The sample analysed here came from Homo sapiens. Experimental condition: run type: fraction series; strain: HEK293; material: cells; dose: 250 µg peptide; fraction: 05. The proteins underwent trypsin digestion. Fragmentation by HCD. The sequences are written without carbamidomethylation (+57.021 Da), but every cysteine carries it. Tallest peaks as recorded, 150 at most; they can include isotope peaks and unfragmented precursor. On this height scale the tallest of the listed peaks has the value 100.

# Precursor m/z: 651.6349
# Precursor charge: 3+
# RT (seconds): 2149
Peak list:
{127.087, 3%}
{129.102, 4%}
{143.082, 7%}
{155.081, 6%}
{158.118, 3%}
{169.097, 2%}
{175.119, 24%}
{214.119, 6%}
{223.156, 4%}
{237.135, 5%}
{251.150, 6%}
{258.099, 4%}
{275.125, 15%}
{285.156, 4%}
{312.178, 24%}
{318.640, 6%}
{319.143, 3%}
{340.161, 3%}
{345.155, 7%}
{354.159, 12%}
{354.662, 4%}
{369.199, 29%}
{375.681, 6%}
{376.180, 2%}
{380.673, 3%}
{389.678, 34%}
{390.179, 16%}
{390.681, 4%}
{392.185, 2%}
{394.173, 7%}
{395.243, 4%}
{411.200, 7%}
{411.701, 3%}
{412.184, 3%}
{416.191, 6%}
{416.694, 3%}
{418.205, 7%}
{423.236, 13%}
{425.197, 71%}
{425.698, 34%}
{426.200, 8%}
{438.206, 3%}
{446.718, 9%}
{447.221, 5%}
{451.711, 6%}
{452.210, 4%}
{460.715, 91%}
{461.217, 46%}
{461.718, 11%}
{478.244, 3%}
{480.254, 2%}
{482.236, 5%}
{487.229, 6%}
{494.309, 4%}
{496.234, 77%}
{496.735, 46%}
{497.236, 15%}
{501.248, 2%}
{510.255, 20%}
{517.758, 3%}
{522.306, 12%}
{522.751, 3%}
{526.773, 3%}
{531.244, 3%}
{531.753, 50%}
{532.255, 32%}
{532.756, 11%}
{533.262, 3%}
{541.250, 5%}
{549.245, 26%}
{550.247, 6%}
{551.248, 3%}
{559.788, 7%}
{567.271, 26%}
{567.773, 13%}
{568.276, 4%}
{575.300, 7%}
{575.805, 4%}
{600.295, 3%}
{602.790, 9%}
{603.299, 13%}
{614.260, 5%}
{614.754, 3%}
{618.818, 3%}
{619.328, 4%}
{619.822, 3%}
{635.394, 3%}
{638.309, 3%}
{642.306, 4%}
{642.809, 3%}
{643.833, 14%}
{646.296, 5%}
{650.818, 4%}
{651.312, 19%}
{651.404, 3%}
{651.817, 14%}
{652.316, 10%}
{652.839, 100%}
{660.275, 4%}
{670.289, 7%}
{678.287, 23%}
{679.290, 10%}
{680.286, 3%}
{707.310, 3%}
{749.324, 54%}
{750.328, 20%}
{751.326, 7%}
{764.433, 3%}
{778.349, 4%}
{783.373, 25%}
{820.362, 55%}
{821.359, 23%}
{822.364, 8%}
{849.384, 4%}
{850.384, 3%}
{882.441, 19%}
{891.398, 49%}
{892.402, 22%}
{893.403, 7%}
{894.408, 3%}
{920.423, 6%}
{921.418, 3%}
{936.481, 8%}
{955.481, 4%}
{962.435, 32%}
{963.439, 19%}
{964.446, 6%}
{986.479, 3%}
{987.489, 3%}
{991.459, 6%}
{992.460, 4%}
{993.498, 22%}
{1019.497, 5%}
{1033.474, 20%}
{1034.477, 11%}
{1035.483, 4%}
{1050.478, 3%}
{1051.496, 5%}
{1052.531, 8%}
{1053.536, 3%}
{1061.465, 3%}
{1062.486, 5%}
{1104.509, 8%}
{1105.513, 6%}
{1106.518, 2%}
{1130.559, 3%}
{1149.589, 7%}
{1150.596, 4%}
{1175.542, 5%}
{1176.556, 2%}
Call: HHHHSAAAAAAAAAEMQDR, 99%
Elemental formula: C79H121N31O26S; Monoisotopic mass: 1951.8820 Da; Protein match: Zinc finger protein ZIC 2 (ZIC2, O95409); Protein's organism: Homo sapiens; Measured neutral mass: 1951.883 Da; Residues the ladder does not order: E15-M16, Q17-D18
Annotated peaks: 143.082 AA internal; 175.119 y1; 214.119 AAA internal; 275.125 b2; 285.156 AAAA internal; 318.640 b5^2; 319.143 b5^2 M+1; 345.155 b6-H2O^2; 354.159 b6^2; 354.662 b6^2 M+1; 380.673 b7-H2O^2; 389.678 b7^2; 390.179 b7^2 M+1; 390.681 b7^2 M+2; 394.173 b3-H2O; 412.184 b3; 416.191 b8-H2O^2; 416.694 b8-H2O^2 M+1; 418.205 y3; 425.197 b8^2; 425.698 b8^2 M+1; 426.200 b8^2 M+2; 451.711 b9-H2O^2; 452.210 b9-H2O^2 M+1; 460.715 b9^2; 461.217 b9^2 M+1; 461.718 b9^2 M+2; 487.229 b10-H2O^2; 496.234 b10^2; 496.735 b10^2 M+1; 497.236 b10^2 M+2; 522.751 b11-H2O^2; 531.753 b11^2; 532.255 b11^2 M+1; 532.756 b11^2 M+2; 533.262 b11^2 M+3; 549.245 b4; 550.247 b4 M+1; 551.248 b4 M+2; 567.271 b12^2; 567.773 b12^2 M+1; 568.276 b12^2 M+2; 602.790 b13^2; 638.309 b14^2; 660.275 y5-H2O; 678.287 y5; 679.290 y5 M+1; 707.310 b6; 749.324 y6; 750.328 y6 M+1; 751.326 y6 M+2; 778.349 b7; 820.362 y7; 821.359 y7 M+1; 822.364 y7 M+2; 849.384 b8; 850.384 b8 M+1; 891.398 y8; 892.402 y8 M+1; 893.403 y8 M+2; 894.408 y8 M+3; 920.423 b9; 921.418 b9 M+1; 962.435 y9; 963.439 y9 M+1; 964.446 y9 M+2; 991.459 b10; 992.460 b10 M+1; 1033.474 y10; 1034.477 y10 M+1; 1035.483 y10 M+2; 1104.509 y11; 1105.513 y11 M+1; 1106.518 y11 M+2; 1175.542 y12